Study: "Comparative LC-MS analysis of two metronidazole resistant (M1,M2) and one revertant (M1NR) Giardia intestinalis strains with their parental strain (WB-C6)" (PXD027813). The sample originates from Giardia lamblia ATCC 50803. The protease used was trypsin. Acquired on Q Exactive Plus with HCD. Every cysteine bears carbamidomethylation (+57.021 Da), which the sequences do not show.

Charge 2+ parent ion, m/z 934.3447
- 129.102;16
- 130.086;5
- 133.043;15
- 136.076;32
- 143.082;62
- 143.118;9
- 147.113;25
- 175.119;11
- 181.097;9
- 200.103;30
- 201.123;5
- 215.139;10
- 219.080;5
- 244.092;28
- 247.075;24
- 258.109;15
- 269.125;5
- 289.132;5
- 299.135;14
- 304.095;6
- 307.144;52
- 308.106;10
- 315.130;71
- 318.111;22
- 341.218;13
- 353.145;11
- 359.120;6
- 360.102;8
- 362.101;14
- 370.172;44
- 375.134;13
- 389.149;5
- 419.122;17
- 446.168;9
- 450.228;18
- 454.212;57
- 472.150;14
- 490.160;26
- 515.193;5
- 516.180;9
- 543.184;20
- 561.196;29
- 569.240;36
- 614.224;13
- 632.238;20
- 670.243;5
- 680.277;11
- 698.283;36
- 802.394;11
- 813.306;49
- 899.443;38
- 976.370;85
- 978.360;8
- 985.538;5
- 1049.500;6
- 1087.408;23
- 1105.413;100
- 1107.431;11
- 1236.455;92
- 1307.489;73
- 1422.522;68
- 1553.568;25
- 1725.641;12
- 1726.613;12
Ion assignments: y1 = 147.11, y2 = 307.14, y3 = 454.21, y4 = 569.24, y5 = 698.28, y6 = 813.31, y7 = 976.37, y8 = 1105.41, y9 = 1236.46, y10 = 1307.49, y11 = 1422.52, y12 = 1553.57, b2 = 143.08, b3 = 200.10, b4 = 315.13, b5 = 446.17, b6 = 561.20, b7 = 632.24, y1-H2O = 129.10, y1-NH3 = 130.09, y2-H2O = 289.13, y5-H2O = 680.28, y8-H2O = 1087.41, b6-H2O = 543.18, b7-H2O = 614.22, int(DM-CO) = 219.08, int(AGD) = 244.09, int(DM) = 247.08, int(GDM) = 304.10, int(FC) = 308.11, int(MDA) = 318.11, int(DED) = 360.10, int(DMD) = 362.10, int(AGDM) = 375.13, int(GDMD) = 419.12, Imm-C(cam) = 133.04, Imm-Y = 136.08
Best match: AAGDMDAMEYDEDFCK, 0.99
Modifications: only the fixed ones
Formula: C76H110N18O31S3
Error: +0.1 ppm
Intensity explained: 78%
Backbone bonds with an ion: 14 of 15
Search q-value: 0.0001
Protein: Lysine--tRNA ligase (GL50803_0016766, A8BEL5)
Protein's organism: Giardia intestinalis
Precursor neutral mass: 1866.675 Da
Order taken from the database: none